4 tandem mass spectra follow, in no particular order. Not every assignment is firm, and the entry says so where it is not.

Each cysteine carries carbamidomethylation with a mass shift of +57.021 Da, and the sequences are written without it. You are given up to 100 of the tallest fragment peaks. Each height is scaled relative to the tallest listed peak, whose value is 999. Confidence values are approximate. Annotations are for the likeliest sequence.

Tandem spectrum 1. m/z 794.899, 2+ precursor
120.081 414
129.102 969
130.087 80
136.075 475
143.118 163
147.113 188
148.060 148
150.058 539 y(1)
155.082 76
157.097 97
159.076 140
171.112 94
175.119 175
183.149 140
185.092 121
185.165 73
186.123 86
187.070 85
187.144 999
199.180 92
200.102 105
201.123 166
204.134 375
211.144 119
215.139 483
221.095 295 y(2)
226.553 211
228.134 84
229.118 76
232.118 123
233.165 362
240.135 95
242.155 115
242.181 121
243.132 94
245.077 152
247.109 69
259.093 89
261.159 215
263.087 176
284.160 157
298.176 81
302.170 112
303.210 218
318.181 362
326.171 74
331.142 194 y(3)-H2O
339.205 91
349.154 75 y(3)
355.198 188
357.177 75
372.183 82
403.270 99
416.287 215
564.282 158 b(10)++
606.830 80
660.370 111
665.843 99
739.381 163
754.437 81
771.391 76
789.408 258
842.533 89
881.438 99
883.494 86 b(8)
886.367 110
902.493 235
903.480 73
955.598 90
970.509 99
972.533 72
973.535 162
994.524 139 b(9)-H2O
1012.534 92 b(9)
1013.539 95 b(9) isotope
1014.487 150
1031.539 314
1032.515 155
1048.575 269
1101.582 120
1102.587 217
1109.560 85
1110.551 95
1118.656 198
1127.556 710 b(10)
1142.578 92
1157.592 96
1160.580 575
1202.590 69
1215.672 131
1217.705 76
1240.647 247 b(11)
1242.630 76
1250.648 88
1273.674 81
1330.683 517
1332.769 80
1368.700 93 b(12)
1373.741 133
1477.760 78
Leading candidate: IKVGENLEEDIQAM - 99%
Elemental formula: C67H113N17O25S; Theoretical neutral mass: 1587.7814 Da; Share of listed intensity explained: 15%; Protein match: Dipeptide epimerase (Ferpe_2005, H9UEW0)

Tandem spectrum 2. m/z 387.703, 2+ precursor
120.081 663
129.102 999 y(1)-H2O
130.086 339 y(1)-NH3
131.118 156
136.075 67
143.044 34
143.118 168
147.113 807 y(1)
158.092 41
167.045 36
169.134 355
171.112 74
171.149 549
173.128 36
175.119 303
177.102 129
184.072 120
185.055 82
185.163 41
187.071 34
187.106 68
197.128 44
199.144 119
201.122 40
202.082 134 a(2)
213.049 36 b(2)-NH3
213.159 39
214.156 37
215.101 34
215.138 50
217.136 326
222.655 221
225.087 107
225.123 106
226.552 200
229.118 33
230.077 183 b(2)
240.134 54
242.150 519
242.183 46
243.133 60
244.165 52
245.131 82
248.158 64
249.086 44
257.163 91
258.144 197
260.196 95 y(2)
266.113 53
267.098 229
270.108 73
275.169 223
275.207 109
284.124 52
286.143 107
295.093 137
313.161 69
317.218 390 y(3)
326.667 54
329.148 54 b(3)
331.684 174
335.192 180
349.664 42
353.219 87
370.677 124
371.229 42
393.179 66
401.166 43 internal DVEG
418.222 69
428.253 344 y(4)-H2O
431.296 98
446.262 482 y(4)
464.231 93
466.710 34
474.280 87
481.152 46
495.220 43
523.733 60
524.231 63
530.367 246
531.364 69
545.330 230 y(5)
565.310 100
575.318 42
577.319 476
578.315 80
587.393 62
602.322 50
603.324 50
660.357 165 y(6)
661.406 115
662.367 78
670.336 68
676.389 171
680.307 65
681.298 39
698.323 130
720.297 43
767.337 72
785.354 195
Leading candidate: NDVEGLK - 99%
Elemental formula: C32H55N9O13; Theoretical neutral mass: 773.3919 Da; Share of listed intensity explained: 30%; Protein match: Dipeptide epimerase (Ferpe_2005, H9UEW0)

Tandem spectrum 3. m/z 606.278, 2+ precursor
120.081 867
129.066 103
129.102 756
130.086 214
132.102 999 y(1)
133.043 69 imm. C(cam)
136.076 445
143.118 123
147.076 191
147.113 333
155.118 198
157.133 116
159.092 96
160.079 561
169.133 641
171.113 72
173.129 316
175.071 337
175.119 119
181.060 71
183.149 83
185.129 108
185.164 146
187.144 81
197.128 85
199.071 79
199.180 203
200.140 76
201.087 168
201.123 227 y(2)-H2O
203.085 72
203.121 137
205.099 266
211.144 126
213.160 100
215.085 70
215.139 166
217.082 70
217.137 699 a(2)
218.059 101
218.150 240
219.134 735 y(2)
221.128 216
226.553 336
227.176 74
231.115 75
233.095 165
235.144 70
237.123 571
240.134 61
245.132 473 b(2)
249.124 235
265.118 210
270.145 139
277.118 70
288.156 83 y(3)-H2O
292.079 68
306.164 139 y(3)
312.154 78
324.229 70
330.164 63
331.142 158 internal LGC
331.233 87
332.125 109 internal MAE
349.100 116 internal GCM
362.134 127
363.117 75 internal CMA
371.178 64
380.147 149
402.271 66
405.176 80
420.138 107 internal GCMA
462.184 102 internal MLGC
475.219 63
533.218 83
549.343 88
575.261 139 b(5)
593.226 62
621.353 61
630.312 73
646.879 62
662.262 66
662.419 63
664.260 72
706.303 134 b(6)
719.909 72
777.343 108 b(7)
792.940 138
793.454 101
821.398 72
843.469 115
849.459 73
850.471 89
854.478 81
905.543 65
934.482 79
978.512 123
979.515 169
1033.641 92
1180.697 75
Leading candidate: LMLGCMAESSL - 80%; LMIGCMAESSL - 15%
The sequence fits with Ile and with Leu.

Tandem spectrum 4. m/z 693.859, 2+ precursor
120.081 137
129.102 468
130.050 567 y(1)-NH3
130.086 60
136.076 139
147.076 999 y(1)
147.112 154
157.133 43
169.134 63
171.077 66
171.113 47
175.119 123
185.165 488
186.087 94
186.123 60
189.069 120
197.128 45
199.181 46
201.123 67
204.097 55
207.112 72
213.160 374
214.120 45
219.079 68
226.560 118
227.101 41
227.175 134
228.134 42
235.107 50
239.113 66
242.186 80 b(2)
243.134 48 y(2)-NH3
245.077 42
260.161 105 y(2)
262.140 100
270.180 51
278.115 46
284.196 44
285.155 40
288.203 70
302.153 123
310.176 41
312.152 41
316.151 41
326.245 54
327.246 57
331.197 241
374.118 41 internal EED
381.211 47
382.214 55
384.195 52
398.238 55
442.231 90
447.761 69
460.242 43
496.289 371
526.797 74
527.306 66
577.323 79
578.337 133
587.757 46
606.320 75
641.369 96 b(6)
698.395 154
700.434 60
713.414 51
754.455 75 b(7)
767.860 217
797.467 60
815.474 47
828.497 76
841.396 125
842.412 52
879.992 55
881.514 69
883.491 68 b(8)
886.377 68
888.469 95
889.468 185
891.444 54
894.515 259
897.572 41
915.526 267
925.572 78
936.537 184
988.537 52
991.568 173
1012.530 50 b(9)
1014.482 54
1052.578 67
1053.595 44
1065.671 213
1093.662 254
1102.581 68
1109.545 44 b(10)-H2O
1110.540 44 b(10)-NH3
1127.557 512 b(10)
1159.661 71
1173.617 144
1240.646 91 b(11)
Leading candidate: IKVGENLEEDIQ - 99%
Elemental formula: C59H99N15O23; Theoretical neutral mass: 1385.7038 Da; Share of listed intensity explained: 24%; Protein match: Dipeptide epimerase (Ferpe_2005, H9UEW0)

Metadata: The sample is from Fervidobacterium pennivorans DSM 9078. Recorded for this sample: strain: DSM 9078; genome: CP003260. Enzyme used for proteolysis: trypsin. Tandem mass spectra were obtained on Orbitrap Exploris 480.